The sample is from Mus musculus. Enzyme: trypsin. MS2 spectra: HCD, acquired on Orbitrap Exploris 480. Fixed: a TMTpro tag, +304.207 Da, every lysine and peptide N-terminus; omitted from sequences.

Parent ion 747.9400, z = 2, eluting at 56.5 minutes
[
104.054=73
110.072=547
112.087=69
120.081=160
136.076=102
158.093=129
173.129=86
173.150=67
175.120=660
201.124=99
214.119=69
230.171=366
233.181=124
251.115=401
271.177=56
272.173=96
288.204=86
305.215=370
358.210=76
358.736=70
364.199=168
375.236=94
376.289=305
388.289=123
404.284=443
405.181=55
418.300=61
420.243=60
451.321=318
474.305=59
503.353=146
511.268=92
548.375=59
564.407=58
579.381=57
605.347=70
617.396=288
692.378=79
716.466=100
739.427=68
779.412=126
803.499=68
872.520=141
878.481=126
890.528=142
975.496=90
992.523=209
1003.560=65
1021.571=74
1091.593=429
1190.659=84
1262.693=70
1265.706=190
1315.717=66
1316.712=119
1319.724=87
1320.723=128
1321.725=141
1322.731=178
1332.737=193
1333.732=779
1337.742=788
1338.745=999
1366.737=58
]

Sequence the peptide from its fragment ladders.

Neutral mass 1493.865 Da (precursor m/z 747.9400, 2+).

Stepping through the y ions from the C-terminus, beginning from water plus a proton (19.018):
y1 175.120: +156.102 = R
y2 288.204: +113.084 = L/I
y3 375.236: +87.032 = S
y4 474.305: +99.069 = V
y5 605.347: +131.042 = M
y6 692.378: +87.031 = S
y7 779.412: +87.034 = S
y8 878.481: +99.069 = V
y9 992.523: +114.042 = N
y10 1091.593: +99.070 = V
Remaining mass between the last y ion and MH+: 403.28 = V with the terminal +304.21

b series, read from the N-terminus, starting from a proton (1.007):
b1 404.284: +403.277 = V with the terminal +304.21
b2 503.353: +99.069 = V
b3 617.396: +114.043 = N
b4 716.466: +99.070 = V
b5 803.499: +87.033 = S
b6 890.528: +87.029 = S
b7 1021.571: +131.043 = M

Peptide matched to the spectrum: VVNVSSMVSLR, computed mass 1493.856 Da. The steps do not tell L from I, so the letters chosen there are not shown by the ladders.

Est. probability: 0.99
Peak assignments:
175.12	y1+ +R
288.20	y2+ +L
375.24	y3+ +S
474.31	y4+ +V
605.35	y5+ +M
692.38	y6+ +S
779.41	y7+ +S
878.48	y8+ +V
992.52	y9+ +N
1091.59	y10+ +V
404.28	b1+ +V
503.35	b2+ +V
617.40	b3+ +N
716.47	b4+ +V
803.50	b5+ +S
890.53	b6+ +S
1021.57	b7+ +M
158.09	y1-NH3+
271.18	y2-NH3+
358.21	y3-NH3+
975.50	y9-NH3+
872.52	b6-H2O+
1003.56	b7-H2O+
376.29	a1+
739.43	p-NH3++
405.18	int VSSM
104.05	immonium M
112.09	immonium R-NH3
305.22	tag ion